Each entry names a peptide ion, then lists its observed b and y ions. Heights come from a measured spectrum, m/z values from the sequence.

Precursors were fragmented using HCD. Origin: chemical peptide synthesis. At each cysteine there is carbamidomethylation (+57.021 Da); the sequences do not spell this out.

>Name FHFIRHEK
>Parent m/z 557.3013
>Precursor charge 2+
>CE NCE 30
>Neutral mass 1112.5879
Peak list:
147.113 = 26% [y1]
285.135 = 94% [b2]
413.214 = 7% [y3]
419.727 = 15% [b6++]
432.203 = 15% [b3]
483.767 = 54% [y7++]
682.399 = 19% [y5]
701.388 = 17% [b5]
829.468 = 100% [y6]
967.490 = 10% [b7]

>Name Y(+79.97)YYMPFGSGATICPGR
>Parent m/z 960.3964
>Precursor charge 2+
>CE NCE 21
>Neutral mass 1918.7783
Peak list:
175.119 = 2% [y1]
329.193 = 20% [y3]
407.100 = 10% [b2]
489.224 = 25% [y4]
570.164 = 73% [b3]
610.298 = 27% [y12++]
675.818 = 23% [y13++]
701.204 = 20% [b4]
703.356 = 6% [y6]
757.350 = 11% [y14++]
774.393 = 2% [y7]
831.414 = 6% [y8]
918.446 = 2% [y9]
945.325 = 2% [b6]
975.468 = 9% [y10]
1002.347 = 2% [b7]
1089.379 = 3% [b8]
1122.536 = 3% [y11]
1217.437 = 2% [b10]
1219.589 = 100% [y12]
1350.629 = 8% [y13]
1431.569 = 8% [b12]
1591.600 = 3% [b13]

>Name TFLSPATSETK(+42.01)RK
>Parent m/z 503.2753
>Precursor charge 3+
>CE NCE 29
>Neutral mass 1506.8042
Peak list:
147.113 = 1% [y1]
249.123 = 24% [b2]
362.207 = 3% [b3]
446.248 = 5% [y7++]
481.767 = 4% [y8++]
530.293 = 100% [y9++]
573.809 = 63% [y10++]
630.351 = 65% [y11++]
703.410 = 3% [y5]
703.886 = 6% [y12++]
790.442 = 8% [y6]
891.489 = 9% [y7]
962.527 = 5% [y8]
1059.579 = 7% [y9]
1146.611 = 1% [y10]

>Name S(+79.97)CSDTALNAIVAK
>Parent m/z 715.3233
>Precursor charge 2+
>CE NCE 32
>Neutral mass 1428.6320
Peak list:
147.113 = 57% [y1]
218.150 = 87% [y2]
317.218 = 80% [y3]
328.036 = 32% [b2]
430.302 = 43% [y4]
501.340 = 25% [y5]
615.382 = 73% [y6]
728.466 = 100% [y7]
799.504 = 79% [y8]
900.551 = 76% [y9]
1015.578 = 60% [y10]
1102.610 = 32% [y11]

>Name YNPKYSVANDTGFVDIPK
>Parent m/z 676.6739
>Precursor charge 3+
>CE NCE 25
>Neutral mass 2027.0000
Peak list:
147.113 = 6% [y1]
244.166 = 56% [y2]
357.250 = 9% [y3]
426.716 = 4% [b7++]
438.745 = 8% [y8++]
462.235 = 7% [b8++]
472.277 = 13% [y4]
503.261 = 8% [b4]
519.256 = 7% [b9++]
553.280 = 3% [y10++]
571.345 = 30% [y5]
576.770 = 28% [b10++]
588.798 = 3% [y11++]
627.293 = 22% [b11++]
655.804 = 4% [b12++]
666.325 = 8% [b5]
718.413 = 21% [y6]
729.338 = 5% [b13++]
753.357 = 10% [b6]
775.435 = 100% [y7]
836.386 = 12% [b15++]
852.425 = 34% [b7]
876.483 = 46% [y8]
892.928 = 3% [b16++]
923.462 = 39% [b8]
932.976 = 5% [y17++]
991.509 = 27% [y9]
1037.505 = 10% [b9]
1105.552 = 19% [y10]
1152.532 = 11% [b10]
1176.589 = 6% [y11]

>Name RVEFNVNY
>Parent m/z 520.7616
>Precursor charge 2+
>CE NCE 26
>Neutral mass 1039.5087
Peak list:
182.081 = 42% [y1]
256.177 = 3% [b2]
296.124 = 29% [y2]
323.669 = 11% [b5++]
373.203 = 12% [b6++]
385.219 = 18% [b3]
395.193 = 1% [y3]
430.225 = 2% [b7++]
532.288 = 16% [b4]
646.331 = 100% [b5]
745.399 = 74% [b6]
859.442 = 53% [b7]